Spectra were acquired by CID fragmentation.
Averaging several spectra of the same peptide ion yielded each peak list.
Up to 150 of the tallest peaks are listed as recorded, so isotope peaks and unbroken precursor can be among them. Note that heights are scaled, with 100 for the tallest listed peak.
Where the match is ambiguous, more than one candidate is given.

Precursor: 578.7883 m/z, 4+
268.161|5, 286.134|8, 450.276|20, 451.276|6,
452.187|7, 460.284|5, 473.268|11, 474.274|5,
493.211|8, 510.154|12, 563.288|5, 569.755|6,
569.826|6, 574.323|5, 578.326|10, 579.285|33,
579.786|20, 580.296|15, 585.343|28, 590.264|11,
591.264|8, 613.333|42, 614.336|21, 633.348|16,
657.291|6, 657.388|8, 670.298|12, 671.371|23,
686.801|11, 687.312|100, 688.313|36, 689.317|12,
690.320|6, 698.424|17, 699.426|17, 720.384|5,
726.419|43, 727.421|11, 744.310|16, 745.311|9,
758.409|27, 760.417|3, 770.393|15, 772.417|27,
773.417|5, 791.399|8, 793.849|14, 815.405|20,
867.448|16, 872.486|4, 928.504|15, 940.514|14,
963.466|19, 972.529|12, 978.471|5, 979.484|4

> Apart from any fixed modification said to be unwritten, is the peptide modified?
The answer is yes: carbamidomethylation on C11 and carbamidomethylation on C18.

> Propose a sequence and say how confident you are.
PRPVYLVDYAC(+57.02)YKPPASC(+57.02)R
Match confidence: near certain

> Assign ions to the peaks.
[(450.276, "b4"), (451.276, "b4 iso1"), (452.187, "C(+57.02)YK internal"), (473.268, "PVYL internal"), (474.274, "PVYL internal iso1"), (493.211, "y4"), (510.154, "DYAC(+57.02) internal"), (569.755, "y9^2"), (585.343, "a5"), (590.264, "y5"), (591.264, "y5 iso1"), (613.333, "b5"), (614.336, "b5 iso1"), (670.298, "y6-NH3"), (686.801, "y11^2"), (687.312, "y6"), (688.313, "y6 iso1"), (689.317, "y6 iso2"), (690.320, "y6 iso3"), (698.424, "a6"), (726.419, "b6"), (727.421, "b6 iso1"), (744.310, "y12^2"), (793.849, "y13^2"), (815.405, "y7"), (940.514, "b8"), (978.471, "y8"), (979.484, "y8 iso1")]

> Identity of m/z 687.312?
The peak at m/z 687.312 comes from y6, that is, the last 6 residues (PPASCR), charge 1+.

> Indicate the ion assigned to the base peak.
m/z 687.312 is labelled y6, which refers to the last 6 residues (PPASCR), charge 1+.

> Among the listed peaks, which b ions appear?
b4, b5, b6 and b8.